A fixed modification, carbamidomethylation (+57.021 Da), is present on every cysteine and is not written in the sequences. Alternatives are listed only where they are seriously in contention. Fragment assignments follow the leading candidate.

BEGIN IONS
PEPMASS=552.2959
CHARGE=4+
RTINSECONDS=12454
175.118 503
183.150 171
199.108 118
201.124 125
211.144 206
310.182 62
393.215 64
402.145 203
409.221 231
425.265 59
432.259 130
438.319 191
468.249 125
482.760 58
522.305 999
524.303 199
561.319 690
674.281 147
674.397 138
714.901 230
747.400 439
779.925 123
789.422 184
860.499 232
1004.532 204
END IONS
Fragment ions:
y1	175.118
y5	561.319
y6	674.397
y7	789.422
y9	1004.532
b4	409.221
b5	522.305
b6++	310.182
b9	860.499
internal IP-CO	183.150
internal VT	201.124
internal IP	211.144
Interpretation: HTAVIPIAGDQVTNDIAMALR
Probability: 90%
Mods: none | Elemental formula: C95H160N28O30S | Mass error: -1.4 ppm | Protein: Cell division protein FtsA (ftsA, Q88N72) | Measured neutral mass: 2205.154 Da | Order not shown by the fragments: H1-V4, I7-G9, D10-V12, T13-N14, A17-L20

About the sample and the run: Organism of origin: Pseudomonas putida KT2440. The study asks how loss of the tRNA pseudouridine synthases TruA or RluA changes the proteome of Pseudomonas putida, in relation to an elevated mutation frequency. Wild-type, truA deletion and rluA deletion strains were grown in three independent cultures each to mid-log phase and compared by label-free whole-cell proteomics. Sample details: strain: PaW85 (KT2440 isogenic); material: whole cells; genotype: truA deletion; medium: M9 glucose + casamino acids; time: mid-log phase. The peptides result from digestion with trypsin. Instrument = LTQ Orbitrap XL.